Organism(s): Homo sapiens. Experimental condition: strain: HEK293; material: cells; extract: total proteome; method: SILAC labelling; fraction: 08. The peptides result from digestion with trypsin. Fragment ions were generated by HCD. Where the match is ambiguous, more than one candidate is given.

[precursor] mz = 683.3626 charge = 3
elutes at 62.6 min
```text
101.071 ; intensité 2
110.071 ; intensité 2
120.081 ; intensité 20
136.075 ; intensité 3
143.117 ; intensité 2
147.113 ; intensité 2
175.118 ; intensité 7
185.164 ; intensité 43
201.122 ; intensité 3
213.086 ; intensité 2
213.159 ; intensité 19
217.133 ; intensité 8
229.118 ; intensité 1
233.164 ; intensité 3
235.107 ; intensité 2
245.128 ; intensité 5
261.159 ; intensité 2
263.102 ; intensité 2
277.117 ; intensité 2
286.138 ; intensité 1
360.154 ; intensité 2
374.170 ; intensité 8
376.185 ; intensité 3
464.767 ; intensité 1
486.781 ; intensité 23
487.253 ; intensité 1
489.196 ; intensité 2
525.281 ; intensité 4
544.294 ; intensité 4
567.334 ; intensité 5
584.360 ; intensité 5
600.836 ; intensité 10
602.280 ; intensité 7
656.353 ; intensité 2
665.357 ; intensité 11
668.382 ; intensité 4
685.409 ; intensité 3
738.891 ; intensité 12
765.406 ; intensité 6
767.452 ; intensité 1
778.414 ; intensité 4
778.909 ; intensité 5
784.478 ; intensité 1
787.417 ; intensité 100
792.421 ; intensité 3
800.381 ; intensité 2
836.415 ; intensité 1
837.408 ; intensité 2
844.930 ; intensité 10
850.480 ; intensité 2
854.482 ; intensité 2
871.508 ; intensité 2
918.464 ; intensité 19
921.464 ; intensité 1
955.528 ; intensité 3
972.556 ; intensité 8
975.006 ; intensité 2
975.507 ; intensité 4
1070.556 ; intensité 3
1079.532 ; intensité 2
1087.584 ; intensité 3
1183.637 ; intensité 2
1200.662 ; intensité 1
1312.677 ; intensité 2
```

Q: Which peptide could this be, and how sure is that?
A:
1. VLFDPFELDTSVTPGRVR [near certain]

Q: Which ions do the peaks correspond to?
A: y1+ (175.118) | y5+ (584.360) | y6+ (685.409) | y7+ (784.478) | y8+ (871.508) | y9+ (972.556) | y9++ (486.781) | y10+ (1087.584) | y10++ (544.294) | y11+ (1200.662) | y11++ (600.836) | y12++ (665.357) | y13++ (738.891) | y14++ (787.417) | y15++ (844.930) | y16++ (918.464) | y17++ (975.006) | b2+ (213.159) | y5-NH3+ (567.334) | y6-NH3+ (668.382) | y7-NH3+ (767.452) | y8-NH3+ (854.482) | y9-NH3+ (955.528) | y10-NH3+ (1070.556) | y11-NH3+ (1183.637) | y12-NH3+ (1312.677) | y12-H2O++ (656.353) | y14-H2O++ (778.414) | y14-NH3++ (778.909) | y15-NH3++ (836.415) | a2+ (185.164) | int. VT (201.122) | int. DP (213.086) | int. PF-CO (217.133) | int. LD (229.118) | int. LF-CO (233.164) | int. FD-CO (235.107) | int. PF (245.128) | int. LF (261.159) | int. FD (263.102) | int. FE (277.117) | int. FDP (360.154) | int. PFE (374.170) | int. LFD (376.185) | int. PFEL (487.253) | int. DPFE (489.196) | int. PFELD (602.280) | Imm-F (120.081) | y17++ isotope (975.507)

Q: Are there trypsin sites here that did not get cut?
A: Yes: after R16 (1 in all).

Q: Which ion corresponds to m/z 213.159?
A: At m/z 213.159: b2+, corresponding to the first 2 residues (VL), charge 1+.

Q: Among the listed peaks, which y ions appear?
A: y1, y5, y6, y7, y8, y9, y10, y11, y12, y13, y14, y15, y16 and y17.